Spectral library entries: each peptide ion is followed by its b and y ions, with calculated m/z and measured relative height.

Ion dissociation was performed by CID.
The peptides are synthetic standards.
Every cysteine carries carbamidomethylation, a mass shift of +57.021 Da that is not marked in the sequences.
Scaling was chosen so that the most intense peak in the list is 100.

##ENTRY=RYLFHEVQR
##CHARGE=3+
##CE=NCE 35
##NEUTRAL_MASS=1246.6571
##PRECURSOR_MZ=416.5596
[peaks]
175.119: 9 <y1>
303.178: 10 <y2>
320.172: 2 <b2>
334.677: 38 <y5^2>
359.195: 59 <b5^2>
402.246: 52 <y3>
423.716: 50 <b6^2>
433.256: 17 <b3>
464.754: 3 <y7^2>
473.251: 13 <b7^2>
531.289: 91 <y4>
537.280: 6 <b8^2>
546.285: 7 <y8^2>
580.324: 100 <b4>
668.347: 11 <y5>
717.383: 7 <b5>
815.416: 1 <y6>

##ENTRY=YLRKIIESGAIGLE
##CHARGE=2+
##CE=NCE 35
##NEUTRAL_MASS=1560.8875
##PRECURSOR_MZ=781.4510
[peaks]
261.145: 4 <y2>
277.155: 6 <b2>
318.166: 3 <y3>
431.250: 9 <y4>
433.256: 9 <b3>
458.784: 8 <b7^2>
502.287: 7 <y5>
530.811: 4 <b9^2>
559.309: 6 <y6>
561.351: 10 <b4>
565.327: 3 <y11^2>
566.330: 17 <b10^2>
622.872: 63 <b11^2>
643.377: 14 <y12^2>
646.341: 12 <y7>
651.382: 69 <b12^2>
674.435: 28 <b5>
699.919: 21 <y13^2>
707.924: 100 <b13^2>
787.519: 25 <b6>
888.467: 9 <y9>
916.561: 42 <b7>
1001.551: 3 <y10>
1003.594: 12 <b8>
1060.615: 9 <b9>
1129.646: 7 <y11>
1131.652: 34 <b10>
1244.736: 16 <b11>
1285.747: 7 <y12>
1301.758: 12 <b12>
1414.842: 2 <b13>

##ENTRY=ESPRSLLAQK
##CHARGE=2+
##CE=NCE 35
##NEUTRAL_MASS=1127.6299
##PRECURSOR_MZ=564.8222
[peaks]
275.171: 6 <y2>
346.208: 17 <y3>
427.740: 4 <b8^2>
456.785: 32 <y8^2>
459.293: 8 <y4>
470.236: 4 <b4>
491.769: 11 <b9^2>
500.301: 100 <y9^2>
572.377: 2 <y5>
659.409: 6 <y6>
670.352: 8 <b6>
783.436: 32 <b7>
854.473: 47 <b8>
912.562: 6 <y8>
982.532: 51 <b9>

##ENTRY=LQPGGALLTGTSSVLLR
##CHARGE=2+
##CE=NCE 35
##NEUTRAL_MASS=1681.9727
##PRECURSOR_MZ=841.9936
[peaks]
587.388: 1 <y5>
637.367: 2 <b7>
674.420: 1 <y6>
721.422: 100 <y15^2>
750.451: 3 <b8>
775.467: 2 <y7>
832.489: 9 <y8>
851.499: 1 <b9>
933.536: 6 <y9>
1046.620: 5 <y10>
1159.704: 3 <y11>
1441.837: 9 <y15>

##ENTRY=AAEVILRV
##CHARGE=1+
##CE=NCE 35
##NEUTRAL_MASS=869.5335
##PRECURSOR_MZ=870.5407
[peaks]
272.124: 6 <b3>
371.193: 24 <b4>
484.277: 30 <b5>
500.355: 27 <y4>
597.361: 12 <b6>
599.424: 100 <y5>
728.466: 3 <y6>
753.462: 58 <b7>

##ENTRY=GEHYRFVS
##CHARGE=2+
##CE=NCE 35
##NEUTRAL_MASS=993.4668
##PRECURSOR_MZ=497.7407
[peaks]
187.071: 2 <b2>
205.118: 3 <y2>
322.151: 3 <b5^2>
324.130: 8 <b3>
352.187: 7 <y3>
395.685: 32 <b6^2>
404.709: 100 <y6^2>
445.219: 100 <b7^2>
469.230: 9 <y7^2>
487.194: 3 <b4>
508.288: 9 <y4>
643.295: 5 <b5>
671.351: 27 <y5>
790.363: 9 <b6>
808.410: 7 <y6>
889.432: 3 <b7>

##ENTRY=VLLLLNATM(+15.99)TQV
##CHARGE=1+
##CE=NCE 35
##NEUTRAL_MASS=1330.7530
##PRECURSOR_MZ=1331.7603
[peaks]
439.328: 1 <b4>
494.228: 3 <y4>
552.412: 3 <b5>
595.276: 6 <y5>
666.313: 10 <y6>
737.492: 20 <b7>
780.356: 17 <y7>
838.540: 15 <b8>
893.440: 14 <y8>
985.575: 37 <b9>
1006.524: 13 <y9>
1086.623: 43 <b10>
1119.608: 14 <y10>
1214.681: 100 <b11>
1232.692: 5 <y11>

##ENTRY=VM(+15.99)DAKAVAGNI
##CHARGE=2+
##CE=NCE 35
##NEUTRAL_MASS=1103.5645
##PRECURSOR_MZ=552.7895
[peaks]
246.145: 12 <y2>
247.111: 22 <b2>
303.166: 16 <y3>
316.657: 2 <b6^2>
362.138: 12 <b3>
374.203: 37 <y4>
401.710: 6 <b8^2>
429.738: 14 <y9^2>
430.221: 10 <b9^2>
433.175: 16 <b4>
473.272: 27 <y5>
487.242: 100 <b10^2>
503.255: 35 <y10^2>
544.309: 69 <y6>
561.270: 18 <b5>
632.307: 16 <b6>
672.404: 24 <y7>
731.376: 100 <b7>
743.441: 18 <y8>
802.413: 55 <b8>
858.468: 92 <y9>
859.434: 65 <b9>
973.477: 14 <b10>
1005.503: 2 <y10>

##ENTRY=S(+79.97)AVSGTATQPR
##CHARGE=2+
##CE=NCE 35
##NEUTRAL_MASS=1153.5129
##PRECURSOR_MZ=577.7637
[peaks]
175.119: 6 <y1>
239.043: 2 <b2>
272.172: 63 <y2>
337.185: 1 <y6^2>
338.111: 73 <b3>
365.696: 2 <y7^2>
400.230: 21 <y3>
425.143: 13 <b4>
458.746: 10 <y9^2>
482.165: 5 <b5>
494.265: 4 <y10^2>
501.278: 30 <y4>
572.315: 15 <y5>
654.249: 3 <b7>
673.363: 19 <y6>
730.384: 30 <y7>
755.297: 7 <b8>
817.416: 100 <y8>
883.356: 23 <b9>
916.485: 3 <y9>
980.408: 4 <b10>